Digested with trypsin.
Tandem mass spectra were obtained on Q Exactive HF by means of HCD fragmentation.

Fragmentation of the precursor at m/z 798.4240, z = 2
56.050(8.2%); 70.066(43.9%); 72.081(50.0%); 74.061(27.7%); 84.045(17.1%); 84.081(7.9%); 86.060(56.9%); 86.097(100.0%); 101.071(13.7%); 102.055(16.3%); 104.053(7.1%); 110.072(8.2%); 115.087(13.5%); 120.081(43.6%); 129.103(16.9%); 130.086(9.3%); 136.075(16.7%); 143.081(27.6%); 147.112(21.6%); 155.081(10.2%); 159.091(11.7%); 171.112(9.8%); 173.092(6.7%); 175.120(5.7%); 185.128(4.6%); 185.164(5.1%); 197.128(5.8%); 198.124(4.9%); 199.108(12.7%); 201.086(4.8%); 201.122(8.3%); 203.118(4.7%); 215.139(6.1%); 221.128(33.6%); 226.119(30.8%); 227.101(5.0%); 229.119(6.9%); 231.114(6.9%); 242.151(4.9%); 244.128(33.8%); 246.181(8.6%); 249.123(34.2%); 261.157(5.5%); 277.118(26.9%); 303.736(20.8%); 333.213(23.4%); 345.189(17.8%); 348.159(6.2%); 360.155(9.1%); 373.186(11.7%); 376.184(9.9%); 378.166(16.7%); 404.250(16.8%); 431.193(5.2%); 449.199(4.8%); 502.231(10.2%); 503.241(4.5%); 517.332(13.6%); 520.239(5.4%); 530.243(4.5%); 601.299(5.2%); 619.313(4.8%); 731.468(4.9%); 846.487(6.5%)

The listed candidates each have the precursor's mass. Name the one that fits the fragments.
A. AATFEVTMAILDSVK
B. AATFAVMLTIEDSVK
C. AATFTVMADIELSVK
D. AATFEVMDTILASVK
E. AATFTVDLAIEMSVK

AATFEVMDTILASVK, candidate D.

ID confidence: 99%
Fragment matches:
mz,ion
72.081,V immonium
74.061,T immonium
84.045,E-18 immonium
84.081,K-17 immonium
86.097,L/I immonium
102.055,E immonium
104.053,M immonium
115.087,a2
120.081,F immonium
129.103,y1-18
130.086,y1-17
143.081,b2
147.112,y1
155.081,int AT-18
173.092,int AT
185.128,int LA
197.128,int TI-18
201.122,int EV-28
215.139,int TI
221.128,int TF-28
226.119,b3-18
229.119,int EV
231.114,int VM
244.128,b3
246.181,y2
249.123,int TF
277.118,int FE
333.213,y3
360.155,int EVM
373.186,b4-18
376.184,int FEV
378.166,int TFE
404.250,y4
449.199,int ATFE
502.231,b5-18
517.332,y5
520.239,b5
601.299,b6-18
619.313,b6
731.468,y7
846.487,y8